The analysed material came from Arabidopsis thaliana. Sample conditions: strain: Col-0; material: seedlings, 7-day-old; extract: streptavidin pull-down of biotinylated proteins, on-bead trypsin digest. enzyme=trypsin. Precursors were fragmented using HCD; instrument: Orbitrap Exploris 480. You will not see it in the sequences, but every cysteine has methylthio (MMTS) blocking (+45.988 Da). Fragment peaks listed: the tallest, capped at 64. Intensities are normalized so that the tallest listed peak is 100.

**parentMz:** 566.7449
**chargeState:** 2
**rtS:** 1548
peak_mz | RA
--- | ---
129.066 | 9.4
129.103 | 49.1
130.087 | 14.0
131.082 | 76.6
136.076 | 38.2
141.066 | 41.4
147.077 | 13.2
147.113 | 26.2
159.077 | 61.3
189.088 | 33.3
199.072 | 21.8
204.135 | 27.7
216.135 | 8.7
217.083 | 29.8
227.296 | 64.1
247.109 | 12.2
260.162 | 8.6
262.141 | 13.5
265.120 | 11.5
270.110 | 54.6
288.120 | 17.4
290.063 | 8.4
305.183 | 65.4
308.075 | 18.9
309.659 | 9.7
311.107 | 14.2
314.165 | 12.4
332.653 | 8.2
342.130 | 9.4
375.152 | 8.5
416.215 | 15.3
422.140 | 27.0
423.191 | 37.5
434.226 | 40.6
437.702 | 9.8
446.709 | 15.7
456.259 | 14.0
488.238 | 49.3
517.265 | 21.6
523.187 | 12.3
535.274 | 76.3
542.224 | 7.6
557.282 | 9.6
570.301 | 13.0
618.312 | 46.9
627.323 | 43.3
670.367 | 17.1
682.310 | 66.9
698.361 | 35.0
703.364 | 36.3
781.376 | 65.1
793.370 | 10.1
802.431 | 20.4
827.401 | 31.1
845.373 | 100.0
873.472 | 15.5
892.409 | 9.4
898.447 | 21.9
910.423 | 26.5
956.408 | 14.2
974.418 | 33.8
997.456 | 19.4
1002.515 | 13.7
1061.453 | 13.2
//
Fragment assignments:
- y7, 845.373
- a2, 131.082
- y5, 535.274
- y6, 682.310
- y3, 305.183
- y7-64, 781.376
- b2, 159.077
- b3-18, 270.110
- y1-18, 129.103
- y6-64, 618.312
- b2-18, 141.066
- y4, 434.226
- immonium Y, 136.076
- y7^2+, 423.191
- y8, 974.418
- SE-28 internal, 189.088
- SE internal, 217.083
- y2, 204.135
- y8-64, 910.423
- y1, 147.113
- SE-18 internal, 199.072
- y5-18, 517.265
- y9-64, 997.456
- b3, 288.120
- y4-18, 416.215
- y8-18, 956.408
- YM[Oxidation] internal, 311.107
- y1-17, 130.087
- y9, 1061.453
- y6-18^2+, 332.653
Leading candidate: ASEYM[Oxidation]TETGK
Estimated probability: 99%
Modifications: oxidation on M5
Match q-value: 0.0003